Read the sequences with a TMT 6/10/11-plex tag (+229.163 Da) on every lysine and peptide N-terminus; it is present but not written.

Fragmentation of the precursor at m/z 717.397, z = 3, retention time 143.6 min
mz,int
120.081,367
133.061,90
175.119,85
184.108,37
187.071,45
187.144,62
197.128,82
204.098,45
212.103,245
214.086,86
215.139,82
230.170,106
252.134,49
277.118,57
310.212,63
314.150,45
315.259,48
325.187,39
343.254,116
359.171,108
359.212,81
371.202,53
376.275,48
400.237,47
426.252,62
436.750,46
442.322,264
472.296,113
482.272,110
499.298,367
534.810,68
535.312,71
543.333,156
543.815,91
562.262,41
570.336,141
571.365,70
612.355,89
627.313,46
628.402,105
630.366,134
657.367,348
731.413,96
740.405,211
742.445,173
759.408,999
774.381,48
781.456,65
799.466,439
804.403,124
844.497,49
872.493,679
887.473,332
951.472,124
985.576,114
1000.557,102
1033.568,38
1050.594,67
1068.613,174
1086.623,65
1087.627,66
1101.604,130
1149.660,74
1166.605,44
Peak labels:
* 120.08 = imm(F)
* 175.12 = y1
* 184.11 = internal-PN-CO
* 187.14 = internal-IT-CO
* 197.13 = internal-IT-H2O
* 212.10 = internal-PN
* 215.14 = internal-IT
* 230.17 = whole tag
* 325.19 = internal-PNL
* 359.21 = b1
* 472.30 = b2
* 482.27 = y4-NH3
* 499.30 = y4
* 543.33 = b3
* 570.34 = y5
* 612.36 = b4-H2O
* 630.37 = b4
* 657.37 = y6
* 731.41 = a5
* 740.41 = y7-CH4SO
* 759.41 = b5
* 804.40 = y7
* 844.50 = a6
* 872.49 = b6
* 887.47 = y16-H2O²⁺
* 951.47 = y8
* 985.58 = b7
* 1000.56 = y9-CH4SO
* 1068.61 = b8-H2O
* 1086.62 = b8
* 1087.63 = b8 iso1
* 1101.60 = y10-CH4SO
Proposed peptide: EIASELITLFM(ox)SAPNLR
Confidence: near certain, 99%
Monoisotopic mass: 2149.1656 Da
Matched intensity: 69%
Residues the ladder does not order: P14-L16

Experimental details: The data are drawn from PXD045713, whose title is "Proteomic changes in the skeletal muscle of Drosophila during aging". Source organism: Drosophila melanogaster. The peptides come from proteins digested with trypsin. Mass spectrometer: Orbitrap Fusion. Fragmentation method: HCD.